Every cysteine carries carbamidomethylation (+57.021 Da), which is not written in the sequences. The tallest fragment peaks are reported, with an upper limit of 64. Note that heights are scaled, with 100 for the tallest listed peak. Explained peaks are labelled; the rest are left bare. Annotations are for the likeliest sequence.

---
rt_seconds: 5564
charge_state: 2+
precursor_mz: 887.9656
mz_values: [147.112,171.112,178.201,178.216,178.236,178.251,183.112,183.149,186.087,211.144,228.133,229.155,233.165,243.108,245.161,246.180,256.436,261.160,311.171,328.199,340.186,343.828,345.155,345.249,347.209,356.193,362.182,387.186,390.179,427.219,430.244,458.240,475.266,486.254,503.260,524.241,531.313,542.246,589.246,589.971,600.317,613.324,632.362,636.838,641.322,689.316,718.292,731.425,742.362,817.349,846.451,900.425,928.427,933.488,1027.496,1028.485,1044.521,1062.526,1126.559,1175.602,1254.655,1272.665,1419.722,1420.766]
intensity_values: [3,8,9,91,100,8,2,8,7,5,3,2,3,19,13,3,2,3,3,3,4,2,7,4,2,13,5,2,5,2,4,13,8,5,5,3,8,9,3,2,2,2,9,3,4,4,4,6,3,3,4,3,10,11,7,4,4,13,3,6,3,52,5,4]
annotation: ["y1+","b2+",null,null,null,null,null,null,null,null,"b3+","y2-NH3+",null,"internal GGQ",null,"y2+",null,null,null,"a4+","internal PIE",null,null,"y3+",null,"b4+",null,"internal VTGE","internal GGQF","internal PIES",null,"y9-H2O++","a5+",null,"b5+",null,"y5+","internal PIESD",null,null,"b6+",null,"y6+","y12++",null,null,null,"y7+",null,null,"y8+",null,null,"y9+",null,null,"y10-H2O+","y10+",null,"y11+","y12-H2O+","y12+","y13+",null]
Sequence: LGGQFPIESDVTGEVVK
Estimated confidence: very high
Mods: none
Chemical formula: C79H127N19O27
Monoisotopic mass: 1773.9149 Da
Matched intensity: 41%
Cleavages seen: 14 of 16
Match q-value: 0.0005
Cleavage: one end was not made by the enzyme
Order not shown by the fragments: L1-G2, G13-E14

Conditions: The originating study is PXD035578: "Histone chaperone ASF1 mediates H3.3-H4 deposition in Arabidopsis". The biological source of the sample is Arabidopsis thaliana. Sample details: strain: Col-0; method: IP-MS, 140 min gradient, Orbitrap. Digestion: trypsin. Fragment ions were generated by HCD.